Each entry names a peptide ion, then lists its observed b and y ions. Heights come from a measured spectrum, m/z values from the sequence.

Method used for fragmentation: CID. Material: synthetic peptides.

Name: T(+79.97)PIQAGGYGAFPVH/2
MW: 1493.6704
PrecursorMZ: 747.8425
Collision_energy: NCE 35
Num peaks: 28
255.145 1 y2
279.074 1 b2
352.198 100 y3
392.158 8 b3
395.698 7 y7^2+
424.208 6 y8^2+
499.266 64 y4
520.217 12 b4
552.267 34 y11^2+
570.303 12 y5
591.254 25 b5
608.809 86 y12^2+
627.325 52 y6
648.275 9 b6
657.336 29 y13^2+
705.297 13 b7
790.388 19 y7
847.410 11 y8
868.360 10 b8
904.431 55 y9
925.382 11 b9
975.468 76 y10
996.419 13 b10
1103.527 90 y11
1143.487 28 b11
1216.611 6 y12
1313.664 4 y13
1339.608 7 b13

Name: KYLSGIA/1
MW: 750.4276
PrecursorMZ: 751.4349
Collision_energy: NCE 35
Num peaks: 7
347.193 1 y4
405.250 8 b3
460.277 4 y5
492.282 7 b4
549.303 13 b5
623.340 5 y6
662.387 100 b6

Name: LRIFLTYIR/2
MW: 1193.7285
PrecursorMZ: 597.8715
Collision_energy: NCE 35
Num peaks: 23
175.119 13 y1
270.192 19 b2
276.661 3 y4^2+
288.203 4 y2
322.218 1 b5^2+
333.203 1 y5^2+
372.742 3 b6^2+
383.277 6 b3
406.737 1 y6^2+
451.266 14 y3
454.274 22 b7^2+
463.279 32 y7^2+
510.816 16 b8^2+
530.345 11 b4
541.329 23 y8^2+
552.314 35 y4
643.429 13 b5
665.398 30 y5
744.477 22 b6
812.466 70 y6
907.540 53 b7
925.551 100 y7
1020.624 58 b8

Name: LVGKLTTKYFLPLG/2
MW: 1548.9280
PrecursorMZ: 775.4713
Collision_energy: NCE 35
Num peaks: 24
286.176 29 y3
398.276 3 b4
399.260 7 y4
511.360 8 b5
546.329 1 y5
576.837 1 y10^2+
612.408 6 b6
632.887 6 b11^2+
640.884 3 y11^2+
669.395 16 y12^2+
681.413 14 b12^2+
709.392 4 y6
713.456 4 b7
718.929 3 y13^2+
737.955 36 b13^2+
837.487 4 y7
841.551 7 b8
938.535 8 y8
1004.614 4 b9
1039.582 16 y9
1151.682 14 b10
1152.666 21 y10
1264.766 100 b11
1337.783 3 y12

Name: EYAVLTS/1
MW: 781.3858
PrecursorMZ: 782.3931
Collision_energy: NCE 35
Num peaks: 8
293.113 2 b2
320.182 3 y3
364.150 13 b3
419.250 5 y4
463.219 36 b4
490.287 3 y5
576.303 98 b5
677.350 100 b6

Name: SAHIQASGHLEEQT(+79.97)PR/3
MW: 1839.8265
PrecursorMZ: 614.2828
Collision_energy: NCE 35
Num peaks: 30
175.119 2 y1
272.172 100 y2
296.135 22 b3
355.647 3 y5^2+
409.219 13 b4
445.217 38 b9^2+
453.186 4 y3
476.710 3 y7^2+
501.759 19 b10^2+
537.278 8 b5
545.240 2 y8^2+
566.281 38 b11^2+
573.751 5 y9^2+
608.315 3 b6
630.802 10 b12^2+
652.785 9 y11^2+
694.831 7 b13^2+
695.347 4 b7
710.287 9 y5
716.814 15 y12^2+
752.369 3 b8
773.357 47 y13^2+
785.338 11 b14^2+
833.865 1 b15^2+
839.329 15 y6
841.886 7 y14^2+
889.427 9 b9
952.414 9 y7
1002.512 3 b10
1131.554 3 b11

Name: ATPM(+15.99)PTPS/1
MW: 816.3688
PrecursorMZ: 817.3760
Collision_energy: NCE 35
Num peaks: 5
401.203 11 y4
417.180 4 b4
548.238 1 y5
615.281 6 b6
645.291 100 y6

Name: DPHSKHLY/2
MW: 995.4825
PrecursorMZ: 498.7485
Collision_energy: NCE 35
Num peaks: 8
295.165 2 y2
350.146 6 b3
351.670 2 b6^2+
392.709 54 y6^2+
408.212 9 b7^2+
432.224 12 y3
441.235 100 y7^2+
647.351 3 y5

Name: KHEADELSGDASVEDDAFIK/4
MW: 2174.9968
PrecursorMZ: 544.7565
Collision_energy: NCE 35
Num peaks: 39
260.197 6 y2
354.682 4 y6^2+
355.659 2 b6^2+
361.496 1 b10^3+
385.176 2 b11^3+
395.204 1 b3
407.265 7 y3
412.201 3 b7^2+
414.186 12 b12^3+
419.203 23 y7^2+
447.209 20 b13^3+
455.717 3 b8^2+
466.241 1 b4
468.737 32 y8^2+
478.302 6 y4
484.228 6 b9^2+
490.223 42 b14^3+
512.253 8 y9^2+
528.565 6 b15^3+
566.908 3 b16^3+
577.260 24 b11^2+
581.268 1 b5
590.587 8 b17^3+
593.329 8 y5
620.776 100 b12^2+
633.796 2 y12^2+
639.610 10 b18^3+
670.310 58 b13^2+
677.312 27 y13^2+
708.356 41 y6
710.310 7 b6
733.854 2 y14^2+
734.831 5 b14^2+
792.345 1 b15^2+
837.399 76 y7
849.858 3 b16^2+
885.377 4 b17^2+
936.467 4 y8
958.911 18 b18^2+

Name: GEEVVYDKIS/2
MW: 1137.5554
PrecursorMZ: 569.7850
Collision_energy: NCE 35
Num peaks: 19
187.071 4 b2
219.134 4 y2
316.114 7 b3
347.229 4 y3
415.182 13 b4
460.722 16 b8^2+
462.256 9 y4
476.753 4 y8^2+
514.251 25 b5
517.264 100 b9^2+
541.274 5 y9^2+
625.319 39 y5
677.314 9 b6
724.388 28 y6
792.341 7 b7
823.456 9 y7
920.436 80 b8
952.499 3 y8
1033.520 70 b9

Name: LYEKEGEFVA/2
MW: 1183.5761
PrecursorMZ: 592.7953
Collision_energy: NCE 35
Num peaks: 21
189.123 4 y2
277.155 21 b2
336.192 6 y3
360.682 2 b6^2+
390.200 3 y7^2+
406.197 13 b3
454.722 2 y8^2+
465.234 3 y4
498.737 25 b8^2+
522.256 2 y5
534.292 99 b4
536.253 6 y9^2+
548.271 100 b9^2+
651.298 4 y6
663.335 6 b5
720.356 5 b6
779.393 13 y7
849.399 18 b7
908.436 53 y8
996.467 42 b8
1071.499 2 y9

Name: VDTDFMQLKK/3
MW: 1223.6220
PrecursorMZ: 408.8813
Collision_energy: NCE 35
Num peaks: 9
215.103 12 b2
388.292 2 y3
397.733 23 y6^2+
431.177 2 b4
455.247 7 y7^2+
505.771 70 y8^2+
516.350 2 y4
563.284 100 y9^2+
578.246 1 b5

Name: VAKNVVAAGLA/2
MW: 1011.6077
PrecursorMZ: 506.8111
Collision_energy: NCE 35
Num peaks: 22
171.113 14 b2
203.139 5 y2
260.160 26 y3
299.208 2 b3
331.198 15 y4
341.716 4 b7^2+
377.235 3 b8^2+
402.235 35 y5
405.745 23 b9^2+
413.251 12 b4
421.758 3 y9^2+
457.277 3 y10^2+
462.287 100 b10^2+
512.319 9 b5
600.372 2 y7
611.388 50 b6
682.425 27 b7
714.414 11 y8
753.462 87 b8
810.483 40 b9
842.509 11 y9
923.567 2 b10